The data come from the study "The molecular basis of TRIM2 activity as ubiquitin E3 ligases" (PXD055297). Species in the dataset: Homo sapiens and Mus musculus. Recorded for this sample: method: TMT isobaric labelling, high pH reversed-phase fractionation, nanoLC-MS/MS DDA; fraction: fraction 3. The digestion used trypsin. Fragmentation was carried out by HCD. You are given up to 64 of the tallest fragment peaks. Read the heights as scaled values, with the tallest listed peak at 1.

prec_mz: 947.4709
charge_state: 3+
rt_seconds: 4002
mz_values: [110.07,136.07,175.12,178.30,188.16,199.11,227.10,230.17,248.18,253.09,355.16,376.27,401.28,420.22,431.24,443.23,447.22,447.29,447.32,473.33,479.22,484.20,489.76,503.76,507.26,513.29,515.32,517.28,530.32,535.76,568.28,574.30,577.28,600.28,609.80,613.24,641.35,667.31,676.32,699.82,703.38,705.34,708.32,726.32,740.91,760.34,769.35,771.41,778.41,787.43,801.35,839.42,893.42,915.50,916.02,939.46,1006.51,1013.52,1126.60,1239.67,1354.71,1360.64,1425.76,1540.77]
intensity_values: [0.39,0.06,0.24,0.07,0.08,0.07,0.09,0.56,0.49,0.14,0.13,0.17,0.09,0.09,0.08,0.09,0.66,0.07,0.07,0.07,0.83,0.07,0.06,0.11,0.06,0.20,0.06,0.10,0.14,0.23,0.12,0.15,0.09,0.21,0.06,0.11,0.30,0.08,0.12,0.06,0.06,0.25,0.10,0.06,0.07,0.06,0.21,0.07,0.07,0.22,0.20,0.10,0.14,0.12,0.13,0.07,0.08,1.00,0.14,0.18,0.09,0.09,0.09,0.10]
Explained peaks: 175.12 (y1), 401.28 (y3), 530.32 (y4), 787.43 (y6), 1013.52 (y8), 507.26 (y8^2), 1126.60 (y9), 1239.67 (y10), 1354.71 (y11), 1425.76 (y12), 1540.77 (y13), 577.28 (b3), 705.34 (b4), 479.22 (b6^2), 535.76 (b7^2), 600.28 (b8^2), 708.32 (b10^2), 801.35 (b12^2), 513.29 (b3-CH4SO), 641.35 (b4-CH4SO), 778.41 (b5-CH4SO), 893.42 (b6-CH4SO), 1006.51 (b7-CH4SO), 699.82 (b10-NH3^2), 199.11 (internal PE-CO), 227.10 (internal PE), 253.09 (internal HD), 355.16 (internal PEQ), 484.20 (internal PEQE), 613.24 (internal PEQEE), 726.32 (internal PEQEEI), 110.07 (immonium H), 230.17 (tag ion)
Interpretation: (tmt)-M(ox)AEQHDLETDADLLPEQEEIIR, strong
Calculated mass: 2839.3749 Da
Share of listed intensity explained: 64%
Bond coverage: 15 of 21
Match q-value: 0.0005